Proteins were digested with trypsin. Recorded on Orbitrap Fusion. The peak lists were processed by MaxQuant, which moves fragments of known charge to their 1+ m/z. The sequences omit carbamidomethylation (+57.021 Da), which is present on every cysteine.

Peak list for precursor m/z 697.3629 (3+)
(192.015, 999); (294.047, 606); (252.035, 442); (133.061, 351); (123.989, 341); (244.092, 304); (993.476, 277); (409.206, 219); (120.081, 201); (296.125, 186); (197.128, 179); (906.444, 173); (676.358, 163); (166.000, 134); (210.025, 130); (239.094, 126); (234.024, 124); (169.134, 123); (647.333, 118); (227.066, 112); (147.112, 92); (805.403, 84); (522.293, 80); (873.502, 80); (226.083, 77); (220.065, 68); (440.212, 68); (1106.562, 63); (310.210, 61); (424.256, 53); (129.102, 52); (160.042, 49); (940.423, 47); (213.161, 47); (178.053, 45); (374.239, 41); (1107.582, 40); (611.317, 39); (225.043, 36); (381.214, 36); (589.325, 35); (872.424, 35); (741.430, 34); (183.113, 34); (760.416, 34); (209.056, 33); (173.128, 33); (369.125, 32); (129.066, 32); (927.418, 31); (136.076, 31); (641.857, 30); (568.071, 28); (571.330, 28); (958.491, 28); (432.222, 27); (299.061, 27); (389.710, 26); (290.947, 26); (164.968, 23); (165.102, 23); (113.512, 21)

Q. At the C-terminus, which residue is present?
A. Residue: lysine (K).

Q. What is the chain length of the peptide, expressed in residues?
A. 19 residues in total.

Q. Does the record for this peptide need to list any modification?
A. Modifications to report: none.

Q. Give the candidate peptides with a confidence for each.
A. DQPVINFGIISTESSQNLK
Estimated confidence: almost certain, 99%
Next best: nothing close

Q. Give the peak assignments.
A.
* 244.092 = b2
* 993.476 = y9
* 120.081 = imm. F
* 906.444 = y8
* 676.358 = y6
* 227.066 = b2-NH3
* 147.112 = y1
* 805.403 = y7
* 226.083 = b2-H2O
* 440.212 = b4
* 1106.562 = y10
* 310.210 = int PVI
* 424.256 = int PVIN
* 129.102 = y1-H2O
* 374.239 = y3
* 589.325 = y5
* 432.222 = int INFG

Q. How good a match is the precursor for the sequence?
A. Calc. m/z 697.3637, error -1.1 ppm.

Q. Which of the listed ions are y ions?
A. y1, y3, y5, y6, y7, y8, y9 and y10.

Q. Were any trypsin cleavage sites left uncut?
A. No missed sites.

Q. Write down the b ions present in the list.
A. b2 and b4.